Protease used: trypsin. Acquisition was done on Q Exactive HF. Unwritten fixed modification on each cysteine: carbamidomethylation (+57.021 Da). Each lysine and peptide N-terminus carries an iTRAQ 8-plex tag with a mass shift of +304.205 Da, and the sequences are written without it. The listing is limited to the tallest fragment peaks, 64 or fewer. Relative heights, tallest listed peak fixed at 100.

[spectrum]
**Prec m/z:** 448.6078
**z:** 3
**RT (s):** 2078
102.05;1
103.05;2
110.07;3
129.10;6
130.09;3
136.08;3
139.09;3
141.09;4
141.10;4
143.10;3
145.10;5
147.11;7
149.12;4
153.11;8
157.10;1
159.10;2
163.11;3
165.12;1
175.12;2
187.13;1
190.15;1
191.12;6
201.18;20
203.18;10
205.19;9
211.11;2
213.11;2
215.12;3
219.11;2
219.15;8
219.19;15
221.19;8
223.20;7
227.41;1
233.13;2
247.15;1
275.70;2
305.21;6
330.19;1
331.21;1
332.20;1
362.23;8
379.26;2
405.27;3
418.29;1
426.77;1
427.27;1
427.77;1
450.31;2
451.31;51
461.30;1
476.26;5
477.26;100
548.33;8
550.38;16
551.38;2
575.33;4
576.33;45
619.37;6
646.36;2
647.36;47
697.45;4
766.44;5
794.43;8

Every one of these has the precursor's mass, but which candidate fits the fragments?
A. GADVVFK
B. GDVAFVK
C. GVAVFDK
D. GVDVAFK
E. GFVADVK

Option B: GDVAFVK. In terms of matched b and y ions, the counts are 4 for A, 9 for B, 3 for C, 4 for D and 5 for E.

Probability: 99%
Identified fragments: 451.31 y1 | 550.38 y2 | 275.70 y2++ | 697.45 y3 | 362.23 b1 | 477.26 b2 | 576.33 b3 | 647.36 b4 | 794.43 b5 | 548.33 a3 | 619.37 a4 | 766.44 a5 | 191.12 int(AF-CO) | 219.11 int(AF)